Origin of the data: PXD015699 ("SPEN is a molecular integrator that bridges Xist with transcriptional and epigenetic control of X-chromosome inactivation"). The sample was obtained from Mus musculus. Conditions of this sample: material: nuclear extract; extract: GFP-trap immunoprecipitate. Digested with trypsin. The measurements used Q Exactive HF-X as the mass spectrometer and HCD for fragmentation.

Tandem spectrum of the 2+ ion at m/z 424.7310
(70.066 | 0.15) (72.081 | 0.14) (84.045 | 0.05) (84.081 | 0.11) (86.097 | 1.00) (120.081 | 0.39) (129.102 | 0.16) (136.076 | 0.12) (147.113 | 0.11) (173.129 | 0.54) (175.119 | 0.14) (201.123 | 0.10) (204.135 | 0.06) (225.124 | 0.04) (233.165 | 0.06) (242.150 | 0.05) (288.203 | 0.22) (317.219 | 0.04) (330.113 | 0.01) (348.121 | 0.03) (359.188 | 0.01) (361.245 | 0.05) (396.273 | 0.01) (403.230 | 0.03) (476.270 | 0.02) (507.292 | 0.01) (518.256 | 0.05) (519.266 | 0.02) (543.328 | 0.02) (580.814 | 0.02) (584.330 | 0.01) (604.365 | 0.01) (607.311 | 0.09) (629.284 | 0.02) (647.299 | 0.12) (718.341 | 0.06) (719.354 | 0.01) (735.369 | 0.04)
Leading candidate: IQMDTLK
Reliability: 99%
Monoisotopic mass: 847.4473 Da
Bond coverage: 5 of 6
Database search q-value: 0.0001
Observed mass: 847.447 Da
Assigned peaks: 84.045 (immonium Q-NH3) | 84.081 (immonium K-NH3) | 86.097 (immonium L/I) | 129.102 (y1-H2O) | 147.113 (y1) | 225.124 (b2-NH3) | 242.150 (b2) | 330.113 (int. MDT-H2O) | 348.121 (int. MDT) | 359.188 (y6-H2O(2+)) | 361.245 (y3) | 476.270 (y4) | 607.311 (y5) | 718.341 (y6-NH3) | 735.369 (y6)